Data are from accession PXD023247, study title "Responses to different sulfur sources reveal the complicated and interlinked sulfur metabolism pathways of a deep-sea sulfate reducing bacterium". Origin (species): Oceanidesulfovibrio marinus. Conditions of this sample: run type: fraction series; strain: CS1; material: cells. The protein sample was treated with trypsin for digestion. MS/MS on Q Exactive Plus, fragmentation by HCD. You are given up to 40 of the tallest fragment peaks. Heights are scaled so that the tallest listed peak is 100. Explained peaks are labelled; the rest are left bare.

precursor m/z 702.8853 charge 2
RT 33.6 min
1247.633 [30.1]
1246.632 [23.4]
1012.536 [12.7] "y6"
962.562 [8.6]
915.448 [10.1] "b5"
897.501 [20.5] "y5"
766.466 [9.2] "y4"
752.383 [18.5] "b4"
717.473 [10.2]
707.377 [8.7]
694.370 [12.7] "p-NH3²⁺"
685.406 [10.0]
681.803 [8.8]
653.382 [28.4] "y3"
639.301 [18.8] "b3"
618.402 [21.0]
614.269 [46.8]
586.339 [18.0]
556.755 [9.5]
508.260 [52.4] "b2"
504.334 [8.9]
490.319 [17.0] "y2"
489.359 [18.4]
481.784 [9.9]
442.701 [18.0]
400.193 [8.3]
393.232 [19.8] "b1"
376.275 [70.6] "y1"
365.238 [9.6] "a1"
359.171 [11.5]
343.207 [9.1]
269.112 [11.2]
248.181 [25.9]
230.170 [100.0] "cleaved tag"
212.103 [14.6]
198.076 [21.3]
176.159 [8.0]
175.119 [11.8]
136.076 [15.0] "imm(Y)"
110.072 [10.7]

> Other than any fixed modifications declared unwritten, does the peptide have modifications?
Yes, the peptide is modified: a TMT 6/10/11-plex tag on the N-terminus and a TMT 6/10/11-plex tag on K7.

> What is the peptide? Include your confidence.
(tmt)-YDMIYNK(tmt)
Estimated confidence: 0.99

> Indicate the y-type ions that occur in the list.
y1, y2, y3, y4, y5 and y6.